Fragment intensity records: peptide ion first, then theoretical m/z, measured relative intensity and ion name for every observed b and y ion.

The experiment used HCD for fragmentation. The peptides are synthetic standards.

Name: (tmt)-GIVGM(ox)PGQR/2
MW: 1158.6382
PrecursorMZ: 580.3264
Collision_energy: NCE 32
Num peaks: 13
175.119 72 y1
287.192 31 b1
303.178 4 y2
400.276 57 b2
457.252 42 y4
499.344 46 b3
556.366 41 b4
661.309 17 y6
703.401 100 b5
760.377 25 y7
857.475 12 b7
873.461 8 y8
985.534 24 b8

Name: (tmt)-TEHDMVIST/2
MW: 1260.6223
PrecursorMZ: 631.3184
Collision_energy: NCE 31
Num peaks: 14
104.052 2 imm M
120.066 1 y1
207.098 5 y2
356.677 100 b4²⁺
422.197 92 b5²⁺
460.260 3 b2
471.731 44 b6²⁺
528.273 3 b7²⁺
571.789 3 b8²⁺
597.319 4 b3
712.346 18 b4
843.387 19 b5
942.455 23 b6
1055.539 4 b7

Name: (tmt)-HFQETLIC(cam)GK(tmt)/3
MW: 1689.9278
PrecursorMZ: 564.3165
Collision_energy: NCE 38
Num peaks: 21
217.152 1 y2²⁺
257.652 2 b2²⁺
297.168 14 y3²⁺
321.682 37 b3²⁺
353.710 1 y4²⁺
367.229 29 b1
376.276 15 y1
386.203 43 b4²⁺
433.297 63 y2
436.727 37 b5²⁺
493.269 3 b6²⁺
514.298 23 b2
593.328 100 y3
642.356 15 b3
706.412 30 y4
771.399 14 b4
819.496 5 y5
872.446 18 b5
920.544 1 y6
985.530 7 b6
1098.615 2 b7

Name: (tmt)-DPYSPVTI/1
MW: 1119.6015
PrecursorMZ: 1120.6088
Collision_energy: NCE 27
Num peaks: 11
233.150 3 y2
345.197 57 b1
429.271 16 y4
442.250 3 b2
516.303 9 y5
605.313 32 b3
692.345 100 b4
776.419 34 y7
789.398 3 b5
888.466 37 b6
989.514 31 b7

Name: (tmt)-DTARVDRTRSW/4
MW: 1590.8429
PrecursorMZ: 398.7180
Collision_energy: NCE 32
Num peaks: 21
205.097 6 y1
292.129 6 y2
337.195 16 b4²⁺
345.197 100 b1
348.531 10 b7³⁺
353.193 24 y5²⁺
382.214 2 b8³⁺
382.876 3 y9³⁺
386.729 5 b5²⁺
410.707 5 y6²⁺
416.558 32 y10³⁺
434.248 11 b9³⁺
444.243 40 b6²⁺
446.245 49 b2
460.241 24 y7²⁺
463.258 14 b10³⁺
517.282 17 b3
522.293 3 b7²⁺
549.278 11 y4
572.817 8 b8²⁺
573.810 3 y9²⁺

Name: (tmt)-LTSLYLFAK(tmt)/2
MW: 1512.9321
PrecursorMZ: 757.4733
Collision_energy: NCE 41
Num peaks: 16
343.254 77 b1
376.276 72 y1
444.302 50 b2
447.313 66 y2
531.334 94 b3
594.381 72 y3
644.418 96 b4
707.465 44 y4
807.481 100 b5
870.529 31 y5
920.565 48 b6
983.613 9 y6
1067.634 16 b7
1070.645 10 y7
1138.671 6 b8
1171.692 13 y8

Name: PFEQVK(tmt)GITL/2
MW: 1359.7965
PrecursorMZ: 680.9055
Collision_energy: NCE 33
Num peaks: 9
132.102 7 y1
233.150 41 y2
346.234 2 y3
508.292 100 b7²⁺
564.834 70 b8²⁺
615.358 61 b9²⁺
1015.577 22 b7
1128.661 10 b8
1229.709 1 b9

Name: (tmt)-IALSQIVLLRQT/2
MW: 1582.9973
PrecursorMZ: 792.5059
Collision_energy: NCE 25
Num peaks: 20
248.124 8 y2
343.254 80 b1
404.225 31 y3
414.291 37 b2
517.309 18 y4
527.375 40 b3
614.407 14 b4
630.393 25 y5
668.948 100 b10²⁺
729.462 19 y6
732.977 87 b11²⁺
842.546 11 y7
855.550 22 b6
954.619 25 b7
970.604 12 y8
1057.636 28 y9
1067.703 18 b8
1170.720 20 y10
1180.787 17 b9
1241.758 42 y11